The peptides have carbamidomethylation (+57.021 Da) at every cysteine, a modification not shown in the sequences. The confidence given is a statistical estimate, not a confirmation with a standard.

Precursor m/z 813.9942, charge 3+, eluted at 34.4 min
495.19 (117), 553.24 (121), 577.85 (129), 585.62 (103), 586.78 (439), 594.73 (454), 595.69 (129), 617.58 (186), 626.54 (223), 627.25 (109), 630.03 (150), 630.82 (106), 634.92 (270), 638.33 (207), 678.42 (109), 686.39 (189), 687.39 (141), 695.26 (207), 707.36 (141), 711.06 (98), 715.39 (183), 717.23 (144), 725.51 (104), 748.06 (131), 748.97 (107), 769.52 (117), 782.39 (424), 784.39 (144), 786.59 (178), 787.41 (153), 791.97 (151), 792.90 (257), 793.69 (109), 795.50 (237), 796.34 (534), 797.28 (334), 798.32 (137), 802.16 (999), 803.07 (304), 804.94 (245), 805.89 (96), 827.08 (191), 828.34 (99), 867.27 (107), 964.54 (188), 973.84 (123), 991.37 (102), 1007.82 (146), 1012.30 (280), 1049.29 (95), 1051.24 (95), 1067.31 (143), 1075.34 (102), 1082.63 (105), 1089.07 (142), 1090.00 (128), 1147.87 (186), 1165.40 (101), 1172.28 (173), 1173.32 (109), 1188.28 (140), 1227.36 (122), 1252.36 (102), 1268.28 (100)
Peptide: (-17.03)-QHMDPDGSSINSPTYCNQM(+15.99)MK
Est. probability: 50%
Competing matches: (-17.03)-QHMDPDGSSINSPTYCNQMM(+15.99)K, 45%
Precursor neutral mass: 2438.961 Da
Fragment annotation (top candidate):
495.19	b(4)
553.24	y(4)
594.73	y(9) 2+
638.33	y(10) 2+
695.26	y(11) 2+
707.36	b(6)
795.50	y(13) 2+
1165.40	b(11) or y(20) 2+
1252.36	b(12)

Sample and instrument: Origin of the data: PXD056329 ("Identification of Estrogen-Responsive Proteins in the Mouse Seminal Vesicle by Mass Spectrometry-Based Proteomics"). The sample originates from Mus musculus. Seminal vesicles lysed in 8 M urea/ammonium bicarbonate, reduced, alkylated, trypsin digested; nanoLC (EASY-Spray PepMap C18, 2 h gradient) DDA on LTQ Orbitrap Velos Pro, CID MS/MS in ion trap; label-free quantification. Experimental condition: strain: CD-1; material: seminal vesicle; health: orchidectomized; treatment: vehicle (corn oil); time: 5 days daily injection, 24 h after last dose. The sample was digested using trypsin. The measurements were made on LTQ Orbitrap Velos. Low-resolution MS/MS; allow 0.5 m/z on fragment masses.